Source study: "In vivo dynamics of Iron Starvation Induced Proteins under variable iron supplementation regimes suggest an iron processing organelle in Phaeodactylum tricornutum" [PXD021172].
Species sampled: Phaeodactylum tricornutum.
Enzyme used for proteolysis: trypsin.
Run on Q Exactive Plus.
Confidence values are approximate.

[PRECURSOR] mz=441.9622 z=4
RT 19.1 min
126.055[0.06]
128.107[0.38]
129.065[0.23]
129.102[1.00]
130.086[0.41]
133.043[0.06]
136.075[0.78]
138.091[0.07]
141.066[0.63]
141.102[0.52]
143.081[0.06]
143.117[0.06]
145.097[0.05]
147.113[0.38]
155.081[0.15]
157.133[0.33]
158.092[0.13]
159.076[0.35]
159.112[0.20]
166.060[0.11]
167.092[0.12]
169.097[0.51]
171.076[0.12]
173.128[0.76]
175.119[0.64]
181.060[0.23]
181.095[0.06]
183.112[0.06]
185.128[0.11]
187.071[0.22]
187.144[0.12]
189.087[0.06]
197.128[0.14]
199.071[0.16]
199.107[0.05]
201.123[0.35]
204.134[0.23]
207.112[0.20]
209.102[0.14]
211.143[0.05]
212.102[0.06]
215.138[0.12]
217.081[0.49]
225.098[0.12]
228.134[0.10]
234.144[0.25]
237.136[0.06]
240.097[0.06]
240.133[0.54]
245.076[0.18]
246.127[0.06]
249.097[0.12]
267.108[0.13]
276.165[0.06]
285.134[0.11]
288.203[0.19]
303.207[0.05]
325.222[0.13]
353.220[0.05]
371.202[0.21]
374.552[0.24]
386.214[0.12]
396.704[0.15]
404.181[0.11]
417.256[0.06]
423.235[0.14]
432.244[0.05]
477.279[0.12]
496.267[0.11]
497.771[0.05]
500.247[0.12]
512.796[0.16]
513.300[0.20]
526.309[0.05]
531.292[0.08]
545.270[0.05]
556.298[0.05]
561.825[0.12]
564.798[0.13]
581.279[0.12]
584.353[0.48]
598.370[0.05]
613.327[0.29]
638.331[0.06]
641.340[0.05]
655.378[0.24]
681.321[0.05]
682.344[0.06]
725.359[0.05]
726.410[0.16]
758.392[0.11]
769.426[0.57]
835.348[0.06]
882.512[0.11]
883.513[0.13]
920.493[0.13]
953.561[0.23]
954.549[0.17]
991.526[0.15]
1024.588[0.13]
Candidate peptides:
- ADESSFHAGHLLEHSK - 99%
Modified residues: none
Molecular formula: C76H113N23O26
Precursor mass error: -1.7 ppm
Stretches of unproven order: A1-D2
Annotated peaks:
- y1-H2O, 129.10
- y1-NH3, 130.09
- y1, 147.11
- a2, 159.08
- b2, 187.07
- y2, 234.14
- y3, 371.20
- y7-H2O++, 423.24
- y7++, 432.24
- y9++, 496.27
- y4, 500.25
- y10++, 564.80
- y5, 613.33
- y11++, 638.33
- y13++, 725.36
- y6, 726.41
- y8, 920.49
- y9, 991.53